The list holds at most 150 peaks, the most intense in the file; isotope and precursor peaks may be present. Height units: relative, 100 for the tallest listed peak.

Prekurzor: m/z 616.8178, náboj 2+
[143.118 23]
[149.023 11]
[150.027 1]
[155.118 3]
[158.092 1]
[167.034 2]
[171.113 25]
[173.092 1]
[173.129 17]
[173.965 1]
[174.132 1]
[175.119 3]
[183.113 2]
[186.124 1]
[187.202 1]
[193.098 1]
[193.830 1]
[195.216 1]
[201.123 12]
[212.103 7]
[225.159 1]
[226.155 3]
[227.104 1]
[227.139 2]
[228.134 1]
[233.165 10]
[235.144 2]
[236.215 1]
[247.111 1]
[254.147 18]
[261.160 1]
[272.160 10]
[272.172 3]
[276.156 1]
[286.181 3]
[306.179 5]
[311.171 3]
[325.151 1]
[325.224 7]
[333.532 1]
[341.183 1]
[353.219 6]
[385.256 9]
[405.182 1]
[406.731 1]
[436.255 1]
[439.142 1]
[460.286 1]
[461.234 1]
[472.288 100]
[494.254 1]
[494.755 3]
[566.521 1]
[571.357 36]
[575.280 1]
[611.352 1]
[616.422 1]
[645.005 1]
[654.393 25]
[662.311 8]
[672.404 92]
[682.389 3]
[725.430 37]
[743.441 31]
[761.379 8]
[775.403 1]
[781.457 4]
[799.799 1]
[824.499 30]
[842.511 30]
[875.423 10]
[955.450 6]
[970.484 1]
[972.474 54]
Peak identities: y2 +EK at 276.156 | y4 +GQ at 461.234 | y5 +N at 575.280 | y6 +S at 662.311 | y7 +V at 761.379 | y8 +N at 875.423 | y9 +P at 972.474 | b2 +LF at 261.160 | y9-NH3 at 955.450 | a2 at 233.165
Candidate: LFPNVSNGQEK
Estimated confidence: 0.90
PTMs: none; Chemical formula: C54H85N15O18; Calculated monoisotopic mass: 1231.6197 Da; Mass error: +1.1 ppm; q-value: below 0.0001; Protein: Glutamate rich 1 (Erich1, E9PY43); Residues whose order the peaks leave open: L1-F2, G8-Q9, E10-K11

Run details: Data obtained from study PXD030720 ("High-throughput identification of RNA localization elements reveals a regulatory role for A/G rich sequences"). This one is from Mus musculus. The sample was digested using trypsin. Acquisition was done on Q Exactive HF. The software merged each recognised isotope cluster into one peak at charge 1.